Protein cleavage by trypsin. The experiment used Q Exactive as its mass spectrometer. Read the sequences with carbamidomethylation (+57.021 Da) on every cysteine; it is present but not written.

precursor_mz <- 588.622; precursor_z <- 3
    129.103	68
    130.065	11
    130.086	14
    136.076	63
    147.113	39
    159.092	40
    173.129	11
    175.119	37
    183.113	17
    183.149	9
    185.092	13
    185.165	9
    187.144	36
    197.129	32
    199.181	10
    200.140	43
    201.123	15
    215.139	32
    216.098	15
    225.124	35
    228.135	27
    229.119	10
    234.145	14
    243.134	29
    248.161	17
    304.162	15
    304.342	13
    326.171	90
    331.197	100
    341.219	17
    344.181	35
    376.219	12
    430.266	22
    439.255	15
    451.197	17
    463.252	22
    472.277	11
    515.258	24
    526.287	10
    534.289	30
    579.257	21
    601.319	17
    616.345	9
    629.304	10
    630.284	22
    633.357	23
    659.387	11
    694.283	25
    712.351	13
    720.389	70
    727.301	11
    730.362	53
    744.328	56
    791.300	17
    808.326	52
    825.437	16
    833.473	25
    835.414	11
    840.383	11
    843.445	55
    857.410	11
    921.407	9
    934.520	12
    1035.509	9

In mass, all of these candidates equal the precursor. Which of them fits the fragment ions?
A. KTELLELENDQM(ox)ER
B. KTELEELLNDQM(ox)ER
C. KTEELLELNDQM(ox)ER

The answer is KTELEELLNDQM(ox)ER, option B.

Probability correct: 99%
Ions assigned: 175.119 (y1+), 304.162 (y2+), 326.171 (int. TEL-H2O), 331.197 (a3+), 341.219 (int. LLN), 344.181 (int. TEL), 451.197 (y3+), 472.277 (b4+), 515.258 (y4-CH4SO+), 579.257 (y4+), 601.319 (b5+), 630.284 (y5-CH4SO+), 694.283 (y5+), 712.351 (b6-H2O+), 730.362 (b6+), 744.328 (y6-CH4SO+), 791.300 (y6-NH3+), 808.326 (y6+), 825.437 (b7-H2O+), 843.445 (b7+), 857.410 (y7-CH4SO+), 921.407 (y7+)